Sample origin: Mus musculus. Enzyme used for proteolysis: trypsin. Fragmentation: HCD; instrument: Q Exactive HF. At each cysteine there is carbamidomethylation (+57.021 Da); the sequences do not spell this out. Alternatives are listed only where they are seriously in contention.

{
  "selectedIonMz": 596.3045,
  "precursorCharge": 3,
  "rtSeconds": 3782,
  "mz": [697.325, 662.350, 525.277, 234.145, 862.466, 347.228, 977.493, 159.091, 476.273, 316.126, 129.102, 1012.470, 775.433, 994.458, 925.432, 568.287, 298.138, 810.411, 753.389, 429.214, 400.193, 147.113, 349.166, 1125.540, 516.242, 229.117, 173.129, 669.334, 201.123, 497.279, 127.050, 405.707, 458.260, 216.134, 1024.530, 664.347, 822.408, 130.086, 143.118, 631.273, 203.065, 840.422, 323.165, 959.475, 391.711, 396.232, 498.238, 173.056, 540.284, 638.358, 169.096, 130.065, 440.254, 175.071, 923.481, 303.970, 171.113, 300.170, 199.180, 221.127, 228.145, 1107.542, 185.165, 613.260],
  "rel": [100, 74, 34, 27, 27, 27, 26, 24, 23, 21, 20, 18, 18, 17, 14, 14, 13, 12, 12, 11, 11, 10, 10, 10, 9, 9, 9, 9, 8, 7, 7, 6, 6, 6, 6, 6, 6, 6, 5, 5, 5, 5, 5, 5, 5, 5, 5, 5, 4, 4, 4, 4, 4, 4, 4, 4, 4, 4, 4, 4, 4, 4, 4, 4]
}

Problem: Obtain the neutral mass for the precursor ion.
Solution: 1785.892 Da = 3 × (m/z − 1.00728).

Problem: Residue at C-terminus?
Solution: K (lysine).

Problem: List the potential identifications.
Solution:
#1 GDARPAEIDSLWEISK (99%)

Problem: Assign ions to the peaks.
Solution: 129.102 -> y1-H2O, 130.086 -> y1-NH3, 147.113 -> y1, 159.091 -> W immonium, 169.096 -> int PA, 173.056 -> b2, 173.129 -> int SL-CO, 175.071 -> int DS-CO, 201.123 -> int SL, 203.065 -> int DS, 216.134 -> y2-H2O, 228.145 -> int AR, 229.117 -> int ID, 234.145 -> y2, 298.138 -> int PAE, 300.170 -> int LW, 316.126 -> int WE, 323.165 -> y5-NH3^2+, 347.228 -> y3, 349.166 -> b7^2+, 396.232 -> int ARPA, 400.193 -> b4, 405.707 -> b8^2+, 429.214 -> int LWE, 458.260 -> y4-H2O, 476.273 -> y4, 516.242 -> int SLWE, 568.287 -> b6, 662.350 -> y5, 669.334 -> a7, 697.325 -> b7, 775.433 -> y6, 810.411 -> b8, 862.466 -> y7, 925.432 -> b9, 959.475 -> y8-H2O, 977.493 -> y8, 994.458 -> b10-H2O, 1012.470 -> b10, 1107.542 -> b11-H2O

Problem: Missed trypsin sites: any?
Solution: None.

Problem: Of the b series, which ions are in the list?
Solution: b2, b4, b6, b7, b8, b9 and b10.

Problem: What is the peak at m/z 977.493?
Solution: Ion y8 is the peak at m/z 977.493: the last 8 residues (DSLWEISK), charge 1+.

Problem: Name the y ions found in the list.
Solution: y1, y2, y3, y4, y5, y6, y7 and y8.